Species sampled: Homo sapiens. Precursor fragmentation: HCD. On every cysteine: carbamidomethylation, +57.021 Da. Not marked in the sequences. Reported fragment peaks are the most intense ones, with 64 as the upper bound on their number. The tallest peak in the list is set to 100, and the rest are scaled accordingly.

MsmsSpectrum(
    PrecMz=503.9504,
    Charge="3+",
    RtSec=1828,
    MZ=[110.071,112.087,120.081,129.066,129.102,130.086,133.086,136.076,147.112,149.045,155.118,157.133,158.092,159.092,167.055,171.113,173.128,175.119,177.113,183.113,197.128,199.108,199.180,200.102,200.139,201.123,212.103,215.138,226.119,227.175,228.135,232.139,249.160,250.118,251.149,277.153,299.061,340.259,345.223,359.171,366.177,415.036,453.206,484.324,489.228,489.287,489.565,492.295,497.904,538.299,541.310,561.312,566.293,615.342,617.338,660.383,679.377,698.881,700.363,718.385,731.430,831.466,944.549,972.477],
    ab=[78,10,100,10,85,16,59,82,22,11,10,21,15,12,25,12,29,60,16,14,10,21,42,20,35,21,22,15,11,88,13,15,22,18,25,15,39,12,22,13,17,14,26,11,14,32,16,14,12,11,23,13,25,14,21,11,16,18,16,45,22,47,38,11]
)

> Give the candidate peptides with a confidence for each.
LSDLHLLTQSQVR - 0.99

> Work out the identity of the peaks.
- 110.071: H immonium
- 175.119: y_1+
- 831.466: y_7+
- 718.385: y_6+
- 944.549: y_8+
- 173.128: a_2+
- 453.206: int SDLH
- 566.293: b_5+
- 541.310: y_9++
- 201.123: b_2+
- 617.338: y_5+
- 698.881: y_12++
- 366.177: int DLH
- 679.377: b_6+
- 158.092: y_1-NH3+
- 183.113: b_2-H2O+
- 538.299: a_5+
- 112.087: R-NH3 immonium